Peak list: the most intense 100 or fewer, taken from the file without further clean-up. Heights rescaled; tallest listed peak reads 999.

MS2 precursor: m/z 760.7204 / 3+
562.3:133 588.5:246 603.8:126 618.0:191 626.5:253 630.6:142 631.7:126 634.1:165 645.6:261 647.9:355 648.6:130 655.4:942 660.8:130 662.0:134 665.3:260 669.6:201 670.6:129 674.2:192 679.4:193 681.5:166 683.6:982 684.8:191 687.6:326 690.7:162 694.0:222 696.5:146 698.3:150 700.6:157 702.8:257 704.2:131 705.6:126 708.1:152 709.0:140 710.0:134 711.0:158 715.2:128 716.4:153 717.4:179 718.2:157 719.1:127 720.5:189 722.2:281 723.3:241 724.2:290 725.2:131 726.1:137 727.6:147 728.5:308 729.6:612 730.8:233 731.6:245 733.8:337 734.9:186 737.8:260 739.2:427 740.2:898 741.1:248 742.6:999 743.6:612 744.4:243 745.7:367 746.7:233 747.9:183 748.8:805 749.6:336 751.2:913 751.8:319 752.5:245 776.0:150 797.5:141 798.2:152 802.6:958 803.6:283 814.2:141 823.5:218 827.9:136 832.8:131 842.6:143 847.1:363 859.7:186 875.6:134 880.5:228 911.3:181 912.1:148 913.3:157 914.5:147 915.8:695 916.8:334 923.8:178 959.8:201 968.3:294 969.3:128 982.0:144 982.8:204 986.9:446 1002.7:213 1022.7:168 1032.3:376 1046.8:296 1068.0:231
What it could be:
1. IMVHQPMGGASGQAIDVEIQAK - 99%
Error: -0.4 ppm; Matched intensity: 25%; Bonds covered: 8 of 21; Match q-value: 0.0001; Protein: ATP-dependent Clp protease proteolytic subunit (SELMODRAFT_233821, D8SEU7); Neutral mass: 2279.139 Da
Identified fragments:
| m/z | ion |
|---|---|
| 588.5 | y(5) |
| 687.6 | y(6) |
| 802.6 | y(7) |
| 915.8 | y(8) |
| 986.9 | y(9) |
| 1022.7 | b(10) |
| 647.9 | b(13)++ |
| 683.6 | b(14)++ |
| 740.2 | b(15)++ |
| 847.1 | b(17)++ |
| 968.3 | b(19)++ |
| 1032.3 | b(20)++ |
| 803.6 | y(7) 13C |
| 916.8 | y(8) 13C |

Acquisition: The material is from Selaginella moellendorffii. Cleavage enzyme: trypsin. The spectra were recorded on Orbitrap Fusion Lumos. Fragments were measured at unit resolution, so match them within 0.5 m/z.